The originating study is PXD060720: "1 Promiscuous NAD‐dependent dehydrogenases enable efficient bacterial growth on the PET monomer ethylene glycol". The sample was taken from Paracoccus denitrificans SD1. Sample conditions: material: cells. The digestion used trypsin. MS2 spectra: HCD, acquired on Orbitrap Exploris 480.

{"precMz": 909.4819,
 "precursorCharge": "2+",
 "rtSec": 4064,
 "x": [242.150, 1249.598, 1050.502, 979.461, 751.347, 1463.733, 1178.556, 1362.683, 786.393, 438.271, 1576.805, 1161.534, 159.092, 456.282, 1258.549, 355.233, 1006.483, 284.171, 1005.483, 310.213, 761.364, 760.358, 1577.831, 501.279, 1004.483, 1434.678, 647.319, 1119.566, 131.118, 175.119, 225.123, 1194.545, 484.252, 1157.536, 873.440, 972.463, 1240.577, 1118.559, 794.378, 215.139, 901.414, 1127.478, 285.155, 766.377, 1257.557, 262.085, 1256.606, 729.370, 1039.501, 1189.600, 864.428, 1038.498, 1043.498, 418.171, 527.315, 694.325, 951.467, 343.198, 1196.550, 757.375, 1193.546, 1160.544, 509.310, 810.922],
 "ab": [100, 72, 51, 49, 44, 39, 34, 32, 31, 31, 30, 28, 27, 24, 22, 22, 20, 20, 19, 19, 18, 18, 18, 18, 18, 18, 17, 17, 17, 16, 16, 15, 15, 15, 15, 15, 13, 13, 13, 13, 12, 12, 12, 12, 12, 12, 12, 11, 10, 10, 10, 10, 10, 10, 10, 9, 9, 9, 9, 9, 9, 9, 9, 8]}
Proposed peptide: IQLTLAQAGQFYAEHK (prob. 0.99)
Chemical formula: C83H128N22O24 | Mass error: +1.1 ppm | Matched intensity: 49% | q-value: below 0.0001 | Protein match: Nucleoside diphosphate kinase (ndk, A1B2U9) | Stretches of unproven order: I1-Q2, G9-Q10, A13-E14, H15-K16
Fragment ions: 284.171 (y2+); 484.252 (y4+); 647.319 (y5+); 794.378 (y6+); 979.461 (y8+); 1050.502 (y9+); 1178.556 (y10+); 1249.598 (y11+); 1362.683 (y12+); 1463.733 (y13+); 1576.805 (y14+); 242.150 (b2+); 355.233 (b3+); 456.282 (b4+); 1160.544 (y10-H2O+); 1161.534 (y10-NH3+); 225.123 (b2-NH3+); 438.271 (b4-H2O+); 215.139 (internal LT); 343.198 (internal QLT)